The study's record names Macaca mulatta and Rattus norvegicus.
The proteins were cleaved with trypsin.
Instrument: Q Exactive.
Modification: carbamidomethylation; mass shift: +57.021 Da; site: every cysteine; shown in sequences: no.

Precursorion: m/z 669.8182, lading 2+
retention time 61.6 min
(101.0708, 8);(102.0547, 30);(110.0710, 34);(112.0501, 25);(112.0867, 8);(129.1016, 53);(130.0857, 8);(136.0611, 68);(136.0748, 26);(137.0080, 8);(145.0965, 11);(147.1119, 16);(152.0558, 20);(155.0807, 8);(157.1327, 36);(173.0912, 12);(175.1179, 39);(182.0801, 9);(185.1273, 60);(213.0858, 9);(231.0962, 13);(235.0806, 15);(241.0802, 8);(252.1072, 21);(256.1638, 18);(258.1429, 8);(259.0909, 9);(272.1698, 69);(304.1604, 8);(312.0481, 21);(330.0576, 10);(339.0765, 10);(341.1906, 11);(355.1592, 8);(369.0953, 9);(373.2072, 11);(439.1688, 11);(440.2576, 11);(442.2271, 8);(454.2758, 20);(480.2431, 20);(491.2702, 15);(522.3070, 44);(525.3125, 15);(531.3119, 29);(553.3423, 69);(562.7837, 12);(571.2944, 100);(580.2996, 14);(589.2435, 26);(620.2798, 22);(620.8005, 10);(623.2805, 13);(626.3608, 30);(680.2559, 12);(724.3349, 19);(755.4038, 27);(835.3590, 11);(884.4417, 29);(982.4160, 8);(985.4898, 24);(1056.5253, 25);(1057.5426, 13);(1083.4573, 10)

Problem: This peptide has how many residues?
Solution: It has 12 residues.

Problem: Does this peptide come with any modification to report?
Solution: Yes. Modification(s): phosphorylation on S10.

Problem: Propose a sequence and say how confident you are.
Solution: LAATEETAIS[Phospho]PR - 0.99

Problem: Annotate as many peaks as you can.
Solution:
* 175.1179 = y1+ +R
* 272.1698 = y2+ +P
* 439.1688 = y3+ +S[Phospho]
* 623.2805 = y5+ +AI
* 724.3349 = y6+ +T
* 982.4160 = y8+ +EE
* 1083.4573 = y9+ +T
* 185.1273 = b2+ +LA
* 256.1638 = b3+ +A
* 341.1906 = y3-H3PO4+
* 454.2758 = y4-H3PO4+
* 525.3125 = y5-H3PO4+
* 626.3608 = y6-H3PO4+
* 755.4038 = y7-H3PO4+
* 835.3590 = y7-H2O+
* 884.4417 = y8-H3PO4+
* 985.4898 = y9-H3PO4+
* 1056.5253 = y10-H3PO4+
* 157.1327 = a2+
* 102.0547 = imm. E
* 112.0867 = imm. R-NH3

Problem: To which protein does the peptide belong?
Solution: PAXX, non-homologous end joining factor (Paxx, A0A0G2QC22, Rattus norvegicus), residues 161 to 172 (not unique: other genes encoding it, 1).

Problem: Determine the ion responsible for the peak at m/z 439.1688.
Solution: That peak, m/z 439.1688, is y3+: the last 3 residues (SPR), charge 1+.

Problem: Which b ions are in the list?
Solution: b2 and b3.

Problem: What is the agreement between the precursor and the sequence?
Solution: The mass error is -0.7 ppm, as the calculated m/z is 669.8187.